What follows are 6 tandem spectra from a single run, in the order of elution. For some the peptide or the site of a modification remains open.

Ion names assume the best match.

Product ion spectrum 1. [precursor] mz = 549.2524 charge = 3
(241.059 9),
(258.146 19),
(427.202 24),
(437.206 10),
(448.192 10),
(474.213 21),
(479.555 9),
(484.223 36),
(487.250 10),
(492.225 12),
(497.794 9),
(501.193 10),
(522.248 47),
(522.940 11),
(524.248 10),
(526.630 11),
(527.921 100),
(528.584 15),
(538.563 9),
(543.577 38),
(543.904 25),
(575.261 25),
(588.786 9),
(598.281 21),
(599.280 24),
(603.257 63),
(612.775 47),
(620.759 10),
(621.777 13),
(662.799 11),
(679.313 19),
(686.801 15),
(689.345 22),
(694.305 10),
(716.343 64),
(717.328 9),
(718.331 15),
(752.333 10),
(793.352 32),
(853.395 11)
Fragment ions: {"679.31": "y5", "793.35": "y6", "522.25": "y8²⁺", "474.21": "b3", "603.26": "b4", "716.34": "b5", "853.40": "b6", "427.20": "b6²⁺", "484.22": "b7²⁺", "612.78": "b9²⁺", "258.15": "y2-NH3", "487.25": "y4-CH4SO", "575.26": "a4", "527.92": "p-CH4SO³⁺", "543.58": "p-NH3³⁺"}
Possible peptides:
1. (+57.02)-RMEELHNQEM(+15.99)QK [65%]
2. another sequence or form [35%]

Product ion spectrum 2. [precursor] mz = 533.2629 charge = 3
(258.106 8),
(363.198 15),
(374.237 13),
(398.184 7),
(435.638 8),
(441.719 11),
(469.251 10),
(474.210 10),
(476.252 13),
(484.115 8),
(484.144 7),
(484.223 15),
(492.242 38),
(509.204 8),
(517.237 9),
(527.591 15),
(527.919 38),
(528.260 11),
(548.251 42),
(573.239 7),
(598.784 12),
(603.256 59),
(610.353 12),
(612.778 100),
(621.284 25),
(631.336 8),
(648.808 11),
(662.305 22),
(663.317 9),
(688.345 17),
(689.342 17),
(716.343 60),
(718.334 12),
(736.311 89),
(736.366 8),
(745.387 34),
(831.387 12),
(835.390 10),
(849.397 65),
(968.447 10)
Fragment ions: {"374.24": "y3", "631.34": "y5", "745.39": "y6", "441.72": "y7²⁺", "474.21": "b3", "603.26": "b4", "716.34": "b5", "484.22": "b7²⁺", "548.25": "b8²⁺", "612.78": "b9²⁺", "662.31": "b10²⁺", "835.39": "b6-H2O", "688.35": "a5", "527.59": "p-NH3³⁺", "258.11": "int QE", "509.20": "int HNQE"}
Possible peptides:
1. (+57.02)-RMEELHNQEVQK [60%]
2. RME(+57.02)ELHNQEVQK [10%]
3. RM(+57.02)EELHNQEVQK [5%]
4. another sequence or form [25%]
These differ only in where the modification sits.

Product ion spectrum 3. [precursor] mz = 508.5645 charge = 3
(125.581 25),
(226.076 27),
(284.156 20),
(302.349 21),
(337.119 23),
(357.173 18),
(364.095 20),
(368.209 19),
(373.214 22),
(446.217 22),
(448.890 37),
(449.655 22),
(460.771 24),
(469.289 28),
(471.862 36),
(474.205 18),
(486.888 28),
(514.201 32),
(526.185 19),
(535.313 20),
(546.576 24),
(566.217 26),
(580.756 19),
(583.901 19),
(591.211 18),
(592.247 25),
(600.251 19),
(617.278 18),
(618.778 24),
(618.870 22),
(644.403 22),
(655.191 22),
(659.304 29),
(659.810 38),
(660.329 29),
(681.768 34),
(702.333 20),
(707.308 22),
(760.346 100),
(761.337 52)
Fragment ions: {"659.30": "y5", "760.35": "y6", "618.78": "y10²⁺", "617.28": "b5", "600.25": "b5-NH3"}
Possible peptides:
1. (+57.02)-VMSQNFTNC(+57.02)HTK [40%]
2. another sequence or form [60%]

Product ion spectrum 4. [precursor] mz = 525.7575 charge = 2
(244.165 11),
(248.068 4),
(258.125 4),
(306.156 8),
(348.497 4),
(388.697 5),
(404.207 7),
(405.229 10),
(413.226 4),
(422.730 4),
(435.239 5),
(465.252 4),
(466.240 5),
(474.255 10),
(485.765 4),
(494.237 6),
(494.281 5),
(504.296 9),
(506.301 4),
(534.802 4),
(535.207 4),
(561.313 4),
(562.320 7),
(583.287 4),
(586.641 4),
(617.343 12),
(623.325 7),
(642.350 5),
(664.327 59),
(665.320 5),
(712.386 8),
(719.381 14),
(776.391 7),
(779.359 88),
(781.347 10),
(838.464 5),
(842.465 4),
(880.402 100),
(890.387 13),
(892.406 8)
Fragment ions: -
Possible peptides: none found

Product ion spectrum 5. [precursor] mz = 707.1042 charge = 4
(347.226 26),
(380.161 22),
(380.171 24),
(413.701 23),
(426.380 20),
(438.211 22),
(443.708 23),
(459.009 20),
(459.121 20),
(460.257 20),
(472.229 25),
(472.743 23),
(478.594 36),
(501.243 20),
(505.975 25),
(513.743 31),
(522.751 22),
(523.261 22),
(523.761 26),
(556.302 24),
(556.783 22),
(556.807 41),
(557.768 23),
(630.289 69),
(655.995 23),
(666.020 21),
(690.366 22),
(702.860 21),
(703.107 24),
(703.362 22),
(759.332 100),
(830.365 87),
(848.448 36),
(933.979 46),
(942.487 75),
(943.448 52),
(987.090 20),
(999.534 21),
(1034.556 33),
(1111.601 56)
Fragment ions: {"347.23": "y3", "1111.60": "y11", "556.30": "y11²⁺", "478.59": "y14³⁺", "666.02": "y19³⁺", "501.24": "b4", "630.29": "b5", "759.33": "b6", "380.17": "b6²⁺", "830.37": "b7", "943.45": "b8", "472.23": "b8²⁺", "522.75": "b9²⁺", "656.00": "b18³⁺", "513.74": "b9-H2O²⁺", "702.86": "p-NH3⁴⁺", "703.11": "p-NH3⁴⁺ iso1", "703.36": "p-NH3⁴⁺ iso2"}
Possible peptides:
1. (+57.02)-RSEAEEAITSFNGHKPPGSSEPITVK [35%]
2. another sequence or form [65%]

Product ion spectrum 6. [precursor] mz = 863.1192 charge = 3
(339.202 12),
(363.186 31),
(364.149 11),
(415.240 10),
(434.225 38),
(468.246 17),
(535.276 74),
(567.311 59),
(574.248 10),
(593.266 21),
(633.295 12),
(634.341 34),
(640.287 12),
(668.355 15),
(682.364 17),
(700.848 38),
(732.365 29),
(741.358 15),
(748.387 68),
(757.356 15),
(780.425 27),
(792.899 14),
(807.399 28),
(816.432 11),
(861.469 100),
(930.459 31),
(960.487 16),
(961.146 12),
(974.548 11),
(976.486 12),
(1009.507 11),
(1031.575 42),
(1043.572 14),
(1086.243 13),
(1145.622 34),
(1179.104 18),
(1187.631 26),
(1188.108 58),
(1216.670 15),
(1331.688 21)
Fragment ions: {"363.19": "y3", "434.23": "y4", "535.28": "y5", "634.34": "y6", "748.39": "y7", "861.47": "y8", "974.55": "y9", "1031.58": "y10", "1145.62": "y11", "1216.67": "y12", "1331.69": "y13", "1187.63": "y22²⁺", "780.43": "b7", "1009.51": "y19-H2O²⁺", "1179.10": "y22-NH3²⁺", "339.20": "int PQI", "364.15": "int TFD", "468.25": "int PQIE", "567.31": "int PQIEV"}
Possible peptides:
1. (+57.02)-GVPQIEVTFDIDANGILNVTATDK [20%]
2. GVPQIE(+57.02)VTFDIDANGILNVTATDK [10%]
3. another sequence or form [70%]
These differ only in where the modification sits.

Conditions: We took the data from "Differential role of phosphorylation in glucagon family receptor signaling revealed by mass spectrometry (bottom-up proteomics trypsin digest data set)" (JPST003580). Sampled organism(s): Homo sapiens. FreeStyle 293-F lysates; anti-FLAG (or streptavidin) enrichment on AssayMap Bravo; reduction, alkylation, trypsin/Lys-C digest; nanoElute C18 80 min gradient on timsTOF Pro, DDA-PASEF and DIA-PASEF; Mascot search and Skyline quantification. The sample: strain: FreeStyle 293-F; material: cells; treatment: biotinylated GCGR antagonist; dose: 1 µM; time: 10 min. The protein sample was treated with trypsin for digestion.